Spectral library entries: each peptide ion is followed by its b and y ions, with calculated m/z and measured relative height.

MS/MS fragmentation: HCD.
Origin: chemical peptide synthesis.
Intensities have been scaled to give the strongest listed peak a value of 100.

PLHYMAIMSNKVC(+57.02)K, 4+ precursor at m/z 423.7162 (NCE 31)
(136.075, 100.0) imm Y
(147.113, 30.2) y1
(174.605, 4.7) b3++
(203.610, 1.3) y3++
(211.144, 2.6) b2
(256.137, 15.6) b4++
(267.657, 4.0) y4++
(307.143, 55.7) y2
(321.657, 15.2) b5++
(324.679, 6.9) y5++
(348.203, 86.9) b3
(357.176, 15.2) b6++
(368.195, 22.0) y6++
(406.212, 43.6) y3
(413.718, 5.9) b7++
(433.715, 57.0) y7++
(479.238, 2.0) b8++
(490.257, 22.9) y8++
(494.574, 9.3) y12+++
(511.266, 58.3) b4
(525.775, 27.2) y9++
(532.268, 8.0) y13+++
(534.307, 19.6) y4
(591.296, 9.0) y10++
(642.307, 17.9) b5
(648.350, 19.5) y5
(672.827, 5.0) y11++
(713.344, 66.9) b6
(735.382, 80.4) y6
(826.428, 17.8) b7
(866.422, 53.7) y7
(957.469, 2.0) b8
(979.506, 5.2) y8
(1050.543, 4.9) y9

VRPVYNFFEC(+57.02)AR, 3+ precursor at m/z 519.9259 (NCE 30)
(175.119, 9.2) y1
(203.597, 0.6) y3++
(246.156, 5.1) y2
(256.177, 10.9) b2
(268.118, 0.6) y4++
(308.184, 2.2) b5++
(341.652, 6.5) y5++
(353.230, 0.7) b3
(365.206, 10.0) b6++
(406.187, 35.4) y3
(415.187, 2.4) y6++
(438.740, 5.8) b7++
(452.298, 30.9) b4
(512.274, 0.5) b8++
(535.229, 100.0) y4
(615.361, 27.8) b5
(682.298, 82.8) y5
(729.404, 70.9) b6
(829.366, 19.8) y6
(876.473, 23.4) b7
(943.409, 4.9) y7
(1023.541, 0.6) b8

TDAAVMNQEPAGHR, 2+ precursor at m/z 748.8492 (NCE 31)
(175.119, 13.6) y1
(217.082, 18.0) b2
(288.119, 48.2) b3
(359.156, 57.3) b4
(458.225, 22.2) b5
(520.241, 5.9) y9++
(537.289, 63.9) y5
(569.775, 5.7) y10++
(640.812, 10.1) y12++
(666.332, 26.3) y6
(794.390, 22.5) y7
(908.433, 55.0) y8
(1039.474, 100.0) y9
(1138.542, 25.9) y10
(1280.616, 4.2) y12

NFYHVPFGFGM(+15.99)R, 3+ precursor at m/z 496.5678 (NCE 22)
(175.119, 1.6) y1
(190.092, 3.0) y3++
(262.119, 18.4) b2
(263.626, 32.5) y4++
(281.624, 1.2) b4++
(292.136, 27.7) y5++
(322.154, 2.7) y2
(331.158, 6.8) b5++
(379.176, 61.1) y3
(379.685, 8.9) b6++
(414.197, 64.2) y7++
(425.182, 1.7) b3
(453.219, 6.7) b7++
(463.731, 5.1) y8++
(481.730, 6.2) b8++
(526.244, 30.6) y4
(532.261, 7.2) y9++
(555.264, 2.7) b9++
(562.241, 17.1) b4
(583.266, 100.0) y5
(583.775, 0.8) b10++
(613.792, 84.2) y10++
(661.309, 44.1) b5
(687.327, 22.4) y11++
(730.334, 17.3) y6
(758.362, 4.1) b6
(827.387, 38.8) y7
(905.430, 6.4) b7
(926.455, 7.6) y8
(962.452, 9.4) b8

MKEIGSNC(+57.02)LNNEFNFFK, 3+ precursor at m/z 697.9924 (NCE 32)
(147.113, 70.2) y1
(260.143, 32.4) b2
(294.181, 67.9) y2
(380.687, 17.5) b7++
(389.185, 63.6) b3
(441.250, 45.2) y3
(460.702, 24.4) b8++
(502.269, 37.0) b4
(555.293, 51.6) y4
(559.291, 12.9) b5
(631.287, 4.5) b11++
(695.808, 5.0) b12++
(702.361, 88.9) y5
(760.366, 27.6) b7
(831.404, 44.2) y6
(920.396, 47.1) b8
(945.446, 66.0) y7
(1033.480, 8.4) b9
(1059.489, 100.0) y8
(1147.523, 7.4) b10
(1172.573, 17.2) y9